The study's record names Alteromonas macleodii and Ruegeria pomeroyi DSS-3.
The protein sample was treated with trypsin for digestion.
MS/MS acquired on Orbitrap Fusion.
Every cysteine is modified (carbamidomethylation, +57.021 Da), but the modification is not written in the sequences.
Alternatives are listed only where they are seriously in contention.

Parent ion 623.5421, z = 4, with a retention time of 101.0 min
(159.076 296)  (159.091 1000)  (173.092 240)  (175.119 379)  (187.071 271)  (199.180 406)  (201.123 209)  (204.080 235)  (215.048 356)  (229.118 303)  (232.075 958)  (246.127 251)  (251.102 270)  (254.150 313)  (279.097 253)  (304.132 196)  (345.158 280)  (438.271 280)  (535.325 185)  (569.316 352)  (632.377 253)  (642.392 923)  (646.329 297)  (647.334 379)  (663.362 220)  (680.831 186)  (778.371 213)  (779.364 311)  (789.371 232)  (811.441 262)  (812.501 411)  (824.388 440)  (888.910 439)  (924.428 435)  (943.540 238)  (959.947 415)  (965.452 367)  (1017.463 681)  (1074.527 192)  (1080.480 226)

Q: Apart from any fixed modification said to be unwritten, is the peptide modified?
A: None.

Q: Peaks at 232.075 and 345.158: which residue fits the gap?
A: Peak-to-peak difference 113.083; matches leucine or isoleucine (L/I), residue mass 113.084.

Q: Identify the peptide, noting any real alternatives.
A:
1) ACLLDAAEATDRDYDEISHVAR (secure, 99%)

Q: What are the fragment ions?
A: y1 175.119; y5 569.316; y7 811.441; y11(2+) 680.831; y14(2+) 824.388; y15(2+) 888.910; y16(2+) 924.428; y17(2+) 959.947; y18(2+) 1017.463; b2 232.075; b3 345.158; a2 204.080

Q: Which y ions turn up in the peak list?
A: y1, y5, y7, y11, y14, y15, y16, y17 and y18.

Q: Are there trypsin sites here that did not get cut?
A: Missed cleavage count: 1; located after R12.